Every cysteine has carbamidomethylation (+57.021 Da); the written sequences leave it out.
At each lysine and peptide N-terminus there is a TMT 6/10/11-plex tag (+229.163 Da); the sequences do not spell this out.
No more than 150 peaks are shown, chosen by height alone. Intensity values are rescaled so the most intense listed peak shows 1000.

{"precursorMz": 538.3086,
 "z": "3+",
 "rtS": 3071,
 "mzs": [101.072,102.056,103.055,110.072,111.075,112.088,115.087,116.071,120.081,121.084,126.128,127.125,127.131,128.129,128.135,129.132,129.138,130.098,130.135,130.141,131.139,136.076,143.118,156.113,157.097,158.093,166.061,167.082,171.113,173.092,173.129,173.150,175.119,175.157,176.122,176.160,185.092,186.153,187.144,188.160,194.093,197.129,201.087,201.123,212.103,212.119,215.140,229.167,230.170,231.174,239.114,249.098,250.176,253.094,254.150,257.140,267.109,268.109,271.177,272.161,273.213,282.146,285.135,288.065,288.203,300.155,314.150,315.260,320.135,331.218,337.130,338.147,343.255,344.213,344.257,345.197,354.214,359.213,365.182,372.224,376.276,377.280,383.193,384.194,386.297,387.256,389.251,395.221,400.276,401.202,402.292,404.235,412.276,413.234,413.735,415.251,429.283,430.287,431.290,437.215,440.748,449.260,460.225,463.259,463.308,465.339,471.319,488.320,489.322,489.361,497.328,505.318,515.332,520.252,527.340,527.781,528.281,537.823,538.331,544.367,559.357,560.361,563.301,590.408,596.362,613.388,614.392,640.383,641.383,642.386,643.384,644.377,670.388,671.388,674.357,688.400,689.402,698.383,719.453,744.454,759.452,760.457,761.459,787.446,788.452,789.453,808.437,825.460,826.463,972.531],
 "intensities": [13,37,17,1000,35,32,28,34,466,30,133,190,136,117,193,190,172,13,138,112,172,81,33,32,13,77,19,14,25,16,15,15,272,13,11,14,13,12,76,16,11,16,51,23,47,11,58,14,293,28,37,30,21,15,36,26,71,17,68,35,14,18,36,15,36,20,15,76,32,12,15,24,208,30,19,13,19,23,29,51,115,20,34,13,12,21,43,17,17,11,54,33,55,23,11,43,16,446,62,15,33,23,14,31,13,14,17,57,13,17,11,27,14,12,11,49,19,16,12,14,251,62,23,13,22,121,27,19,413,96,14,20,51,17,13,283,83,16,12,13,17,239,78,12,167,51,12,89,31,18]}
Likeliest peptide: LSPNFHEAVTLR (99%)
Elemental formula: C70[13C]4H118N19[15N]O20; Calculated mass: 1611.8936 Da; Explained intensity: 86%; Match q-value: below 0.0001; Species: Mus musculus; Neutral mass: 1611.904 Da; Order not shown by the fragments: none
Fragment annotation: 102.056 = imm(E) | 110.072 = imm(H) | 111.075 = imm(H) isotope | 112.088 = imm(R-NH3) | 120.081 = imm(F) | 121.084 = imm(F) isotope | 126.128 = reporter ion | 127.125 = reporter ion | 127.131 = reporter ion | 128.129 = reporter ion | 128.135 = reporter ion | 129.132 = reporter ion | 129.138 = reporter ion | 130.135 = reporter ion | 130.141 = reporter ion | 131.139 = reporter ion | 143.118 = internal-AV-CO | 157.097 = internal-SP-CO | 158.093 = y1-NH3 | 167.082 = internal-SP-H2O | 171.113 = internal-AV | 173.092 = internal-EA-CO | 173.129 = internal-VT-CO | 175.119 = y1 | 176.122 = y1 isotope | 185.092 = internal-SP | 187.144 = internal-TL-CO | 197.129 = internal-TL-H2O | 201.087 = internal-EA | 201.123 = internal-VT | 212.103 = internal-PN | 215.140 = internal-TL | 230.170 = cleaved tag | 231.174 = cleaved tag isotope | 239.114 = internal-HE-CO | 249.098 = internal-HE-H2O | 254.150 = internal-AVT-H2O | 257.140 = internal-FH-CO | 267.109 = internal-HE | 271.177 = y2-NH3 | 272.161 = internal-AVT | 282.146 = internal-EAV-H2O | 285.135 = internal-FH | 288.203 = y2 | 300.155 = internal-EAV | 315.260 = a1 | 320.135 = internal-HEA-H2O | 338.147 = internal-HEA | 343.255 = b1 | 344.257 = b1 isotope | 372.224 = y3-NH3 | 389.251 = y3 | 401.202 = internal-EAVT | 402.292 = a2 | 412.276 = b2-H2O | 413.234 = y7 2+ | 413.735 = y7 2+ isotope | 430.287 = b2 | 431.290 = b2 isotope | 437.215 = internal-HEAV | 463.259 = b6 2+ | 488.320 = y4 | 489.322 = y4 isotope | 527.340 = b3 | 527.781 = b7 2+ | 528.281 = b7 2+ isotope | 559.357 = y5 | 560.361 = y5 isotope | 563.301 = b8 2+ | 613.388 = a4 | 614.392 = a4 isotope | 641.383 = b4 | 642.386 = b4 isotope | 643.384 = b4 2nd isotope | 670.388 = y6-H2O | 671.388 = y6-H2O isotope | 688.400 = y6 | 689.402 = y6 isotope | 760.457 = a5 | 761.459 = a5 isotope | 788.452 = b5 | 789.453 = b5 isotope | 808.437 = y7-NH3 | 825.460 = y7 | 826.463 = y7 isotope | 972.531 = y8

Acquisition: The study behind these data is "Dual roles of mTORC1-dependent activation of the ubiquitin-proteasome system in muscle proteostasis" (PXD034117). The sample was taken from Mus musculus. Recorded for this sample: material: skeletal muscle. Cleavage enzyme: trypsin. The instrument was Q Exactive HF.